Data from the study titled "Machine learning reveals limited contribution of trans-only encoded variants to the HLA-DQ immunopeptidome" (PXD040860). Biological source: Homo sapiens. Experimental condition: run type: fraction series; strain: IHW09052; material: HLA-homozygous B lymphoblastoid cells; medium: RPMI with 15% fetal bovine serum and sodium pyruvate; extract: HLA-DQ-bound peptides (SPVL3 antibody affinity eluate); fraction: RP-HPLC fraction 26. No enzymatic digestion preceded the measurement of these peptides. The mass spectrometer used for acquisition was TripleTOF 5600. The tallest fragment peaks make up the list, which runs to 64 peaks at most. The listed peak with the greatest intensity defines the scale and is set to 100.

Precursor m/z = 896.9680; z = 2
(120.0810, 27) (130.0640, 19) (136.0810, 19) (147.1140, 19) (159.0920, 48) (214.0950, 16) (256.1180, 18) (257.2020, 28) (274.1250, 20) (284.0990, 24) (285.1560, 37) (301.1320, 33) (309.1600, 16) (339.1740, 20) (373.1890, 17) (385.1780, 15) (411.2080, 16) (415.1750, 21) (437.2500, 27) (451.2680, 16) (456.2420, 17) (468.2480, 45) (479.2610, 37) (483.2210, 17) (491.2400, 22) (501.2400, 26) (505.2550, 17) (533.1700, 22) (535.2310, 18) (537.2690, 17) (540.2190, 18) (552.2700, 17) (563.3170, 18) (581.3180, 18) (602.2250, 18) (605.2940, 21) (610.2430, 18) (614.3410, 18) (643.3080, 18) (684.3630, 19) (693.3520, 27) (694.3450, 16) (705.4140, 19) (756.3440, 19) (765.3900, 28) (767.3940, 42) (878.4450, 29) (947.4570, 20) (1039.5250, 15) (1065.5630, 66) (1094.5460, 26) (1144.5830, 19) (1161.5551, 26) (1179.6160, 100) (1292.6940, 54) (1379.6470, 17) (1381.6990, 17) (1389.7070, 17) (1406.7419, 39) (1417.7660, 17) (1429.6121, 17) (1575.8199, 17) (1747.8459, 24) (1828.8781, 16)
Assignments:
147.1140,y1 +K
468.2480,y4 +SSF
581.3180,y5 +L
767.3940,y7 +AD
1065.5630,y10 +GLQ
1179.6160,y11 +N
1292.6940,y12 +L
1406.7419,y13 +N
501.2400,b4
614.3410,b5 +L
563.3170,y5-H2O
878.4450,y8-NH3
1389.7070,y13-NH3
1575.8199,y14-NH3
274.1250,internal SW
285.1560,internal LNG
301.1320,internal WN
120.0810,immonium F
159.0920,immonium W
Best candidate: LSWNLNGLQADLSSFK (0.99)
Mods: none
Formula: C81H125N21O25
Calculated monoisotopic mass: 1791.9155 Da
Matched intensity: 43%
Bonds covered: 8 of 15
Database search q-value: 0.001
From protein: Low affinity immunoglobulin epsilon Fc receptor (FCER2, P06734)
Protein's organism: Homo sapiens
Measured neutral mass: 1791.921 Da
Residues whose order the peaks leave open: L1-W3, G7-Q9, A10-D11, S13-F15